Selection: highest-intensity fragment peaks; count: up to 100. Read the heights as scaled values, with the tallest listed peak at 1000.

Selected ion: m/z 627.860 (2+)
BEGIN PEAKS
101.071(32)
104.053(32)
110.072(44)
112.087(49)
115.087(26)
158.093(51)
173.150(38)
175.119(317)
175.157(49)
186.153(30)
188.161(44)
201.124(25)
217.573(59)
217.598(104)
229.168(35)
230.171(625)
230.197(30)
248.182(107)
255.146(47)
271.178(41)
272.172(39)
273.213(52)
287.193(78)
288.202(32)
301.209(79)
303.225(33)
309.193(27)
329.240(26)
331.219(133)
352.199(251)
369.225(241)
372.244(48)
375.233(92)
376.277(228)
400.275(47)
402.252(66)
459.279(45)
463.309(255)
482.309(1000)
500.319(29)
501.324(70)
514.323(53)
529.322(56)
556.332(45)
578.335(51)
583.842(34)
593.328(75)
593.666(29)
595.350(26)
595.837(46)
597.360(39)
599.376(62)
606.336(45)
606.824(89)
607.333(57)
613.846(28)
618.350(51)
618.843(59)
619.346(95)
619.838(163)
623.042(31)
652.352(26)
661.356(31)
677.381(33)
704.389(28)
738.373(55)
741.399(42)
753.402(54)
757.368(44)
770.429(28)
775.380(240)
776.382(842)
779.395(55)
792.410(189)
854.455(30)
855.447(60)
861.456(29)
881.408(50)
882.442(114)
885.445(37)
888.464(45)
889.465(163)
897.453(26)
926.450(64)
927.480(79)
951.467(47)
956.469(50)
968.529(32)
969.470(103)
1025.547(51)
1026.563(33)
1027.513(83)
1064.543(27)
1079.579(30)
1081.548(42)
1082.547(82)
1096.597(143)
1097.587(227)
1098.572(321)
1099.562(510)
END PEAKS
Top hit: [TMT6plex]-GLNYDSK[TMT6plex] (90%)
Molecular formula: C50[13C]8H93N11[15N]2O17
Theoretical neutral mass: 1253.7021 Da
Cleavages seen: 6 of 6
Taxon: Rattus norvegicus
Neutral mass: 1253.705 Da
Residues the ladder does not order: none
Matched peaks:
230.171: whole tag
287.193: b1
376.277: y1
400.275: b2
463.309: y2
514.323: b3
578.335: y3
619.346: p-NH3(2+)
677.381: b4
741.399: y4
775.380: b5-NH3
792.410: b5
855.447: y5
968.529: y6

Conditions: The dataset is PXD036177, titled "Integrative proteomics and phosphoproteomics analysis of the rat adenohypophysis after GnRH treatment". Sample origin: Rattus norvegicus. Conditions of this sample: material: adenohypophysis; multiplexed conditions: negative control and GnRH (gonadorelin) treated. The protease used was trypsin. These are HCD spectra acquired on Q Exactive HF.